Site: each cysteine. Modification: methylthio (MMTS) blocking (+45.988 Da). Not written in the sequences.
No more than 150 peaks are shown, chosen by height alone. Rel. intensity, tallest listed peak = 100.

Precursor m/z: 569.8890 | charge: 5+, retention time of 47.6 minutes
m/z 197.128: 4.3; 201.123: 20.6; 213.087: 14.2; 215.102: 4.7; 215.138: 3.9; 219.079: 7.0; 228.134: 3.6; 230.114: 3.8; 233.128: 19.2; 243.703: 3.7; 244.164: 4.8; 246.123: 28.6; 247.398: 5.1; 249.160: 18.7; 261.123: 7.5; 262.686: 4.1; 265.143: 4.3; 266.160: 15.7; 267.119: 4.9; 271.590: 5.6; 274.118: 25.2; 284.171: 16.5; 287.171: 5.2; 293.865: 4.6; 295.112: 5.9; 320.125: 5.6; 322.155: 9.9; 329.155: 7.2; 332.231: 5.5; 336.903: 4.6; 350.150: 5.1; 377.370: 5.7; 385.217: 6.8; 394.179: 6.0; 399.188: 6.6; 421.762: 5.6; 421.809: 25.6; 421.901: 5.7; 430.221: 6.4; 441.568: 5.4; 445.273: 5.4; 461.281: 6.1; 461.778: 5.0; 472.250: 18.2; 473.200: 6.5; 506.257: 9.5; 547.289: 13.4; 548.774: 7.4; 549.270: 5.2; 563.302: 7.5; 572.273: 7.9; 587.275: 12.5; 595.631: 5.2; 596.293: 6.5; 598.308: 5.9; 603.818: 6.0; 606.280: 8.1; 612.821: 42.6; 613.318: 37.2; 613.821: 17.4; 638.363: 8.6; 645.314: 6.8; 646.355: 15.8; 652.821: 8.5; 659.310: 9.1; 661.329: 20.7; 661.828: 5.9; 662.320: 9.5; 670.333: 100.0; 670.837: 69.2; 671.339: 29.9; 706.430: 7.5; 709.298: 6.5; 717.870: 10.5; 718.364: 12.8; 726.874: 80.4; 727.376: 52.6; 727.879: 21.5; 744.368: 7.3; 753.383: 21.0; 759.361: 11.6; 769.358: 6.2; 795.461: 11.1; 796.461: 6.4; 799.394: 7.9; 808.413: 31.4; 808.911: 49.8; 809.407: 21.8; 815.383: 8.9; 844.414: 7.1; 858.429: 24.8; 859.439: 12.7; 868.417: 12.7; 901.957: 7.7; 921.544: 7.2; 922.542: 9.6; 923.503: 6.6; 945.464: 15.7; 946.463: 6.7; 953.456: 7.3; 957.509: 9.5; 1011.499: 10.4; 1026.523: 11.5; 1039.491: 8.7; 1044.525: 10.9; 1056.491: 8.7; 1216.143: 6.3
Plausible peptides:
1. VTGKPYPDVSWYIN[Deamidated]GRPVLDDSTHK (0.99)
Mods: deamidation on N14
Molecular formula: C129H193N33O40
Calculated monoisotopic mass: 2844.4083 Da
Error: +0.1 ppm
Explained intensity: 68%
Protein: LOW QUALITY PROTEIN: titin (LOC103524768, A0A3Q0IN52)
Residues: 405-429
Neutral mass: 2844.409 Da
Order not shown by the fragments: V1-T2, G3-Y6, P7-D8, G15-R16, P17-V18, L19-D20, H24-K25
Labelled peaks:
* 197.128 = internal PV
* 201.123 = b2
* 213.087 = internal PD
* 215.102 = internal DV
* 233.128 = internal PY-CO
* 246.123 = internal SW-CO
* 261.123 = internal PY
* 266.160 = y2-H2O
* 274.118 = internal SW
* 284.171 = y2
* 287.171 = internal TGK
* 322.155 = internal WY-CO
* 329.155 = internal N[Deamidated]GR
* 350.150 = internal WY
* 385.217 = y3
* 399.188 = y7-H2O^2+
* 472.250 = y4
* 473.200 = internal PYPD
* 506.257 = y9^2+
* 572.273 = internal PYPDV
* 587.275 = y5
* 603.818 = y11-H2O^2+
* 612.821 = y11^2+
* 613.318 = y11^2+ isotope
* 613.821 = y11^2+ 2nd isotope
* 646.355 = b6
* 661.329 = y12-H2O^2+
* 661.828 = y12-H2O^2+ isotope
* 670.333 = y12^2+
* 670.837 = y12^2+ isotope
* 671.339 = y12^2+ 2nd isotope
* 717.870 = y13-H2O^2+
* 718.364 = y13-NH3^2+
* 726.874 = y13^2+
* 727.376 = y13^2+ isotope
* 727.879 = y13^2+ 2nd isotope
* 799.394 = y14-H2O^2+
* 808.413 = y14^2+
* 808.911 = y14^2+ isotope
* 809.407 = y14^2+ 2nd isotope
* 815.383 = y7
* 858.429 = b8
* 859.439 = b8 isotope
* 957.509 = b9
* 1011.499 = y9
* 1026.523 = b10-H2O
* 1044.525 = b10

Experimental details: Organism: Diaphorina citri. Digestion protease: trypsin. MS used: Q Exactive.